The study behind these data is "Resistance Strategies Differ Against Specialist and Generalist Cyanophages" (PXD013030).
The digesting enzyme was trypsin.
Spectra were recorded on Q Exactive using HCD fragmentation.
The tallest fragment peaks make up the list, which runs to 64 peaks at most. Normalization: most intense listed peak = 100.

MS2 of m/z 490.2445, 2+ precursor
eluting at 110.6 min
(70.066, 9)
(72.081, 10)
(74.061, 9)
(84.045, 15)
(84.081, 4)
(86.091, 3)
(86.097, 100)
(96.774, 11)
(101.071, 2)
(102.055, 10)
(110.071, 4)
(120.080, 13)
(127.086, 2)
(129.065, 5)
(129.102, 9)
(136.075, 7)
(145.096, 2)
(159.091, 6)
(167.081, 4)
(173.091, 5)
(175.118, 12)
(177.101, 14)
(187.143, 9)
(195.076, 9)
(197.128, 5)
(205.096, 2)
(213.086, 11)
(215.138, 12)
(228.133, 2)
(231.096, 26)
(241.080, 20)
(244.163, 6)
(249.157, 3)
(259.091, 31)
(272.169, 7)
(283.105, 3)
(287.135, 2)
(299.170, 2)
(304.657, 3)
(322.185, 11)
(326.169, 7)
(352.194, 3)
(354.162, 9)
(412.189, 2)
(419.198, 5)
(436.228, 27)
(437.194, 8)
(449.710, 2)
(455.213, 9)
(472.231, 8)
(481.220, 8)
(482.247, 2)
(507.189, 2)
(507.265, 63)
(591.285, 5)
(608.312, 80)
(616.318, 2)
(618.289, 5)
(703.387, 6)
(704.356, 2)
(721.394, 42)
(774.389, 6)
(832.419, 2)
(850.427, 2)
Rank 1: EELTANFR
How sure: near certain
Calculated monoisotopic mass: 978.4771 Da
Precursor error: -2.7 ppm
Share of listed intensity explained: 74%
Bond coverage: 6 of 7
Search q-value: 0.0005
Fragment matches: 86.097 imm L/I, 608.312 y5+, 507.265 y4+, 721.394 y6+, 259.091 b2+, 436.228 y3+, 231.096 a2+, 241.080 b2-H2O+, 84.045 imm E-H2O, 120.080 imm F, 175.118 y1+, 215.138 int(LT), 322.185 y2+, 102.055 a1+, 354.162 b3-H2O+, 187.143 int(LT-CO), 455.213 b4-H2O+, 74.061 imm T, 703.387 y6-H2O+, 173.091 int(TA), 591.285 y5-NH3+, 419.198 y3-NH3+, 197.128 int(LT-H2O), 304.657 y5++, 352.194 y6-H2O++, 145.096 int(TA-CO), 287.135 int(TAN), 832.419 y7-H2O+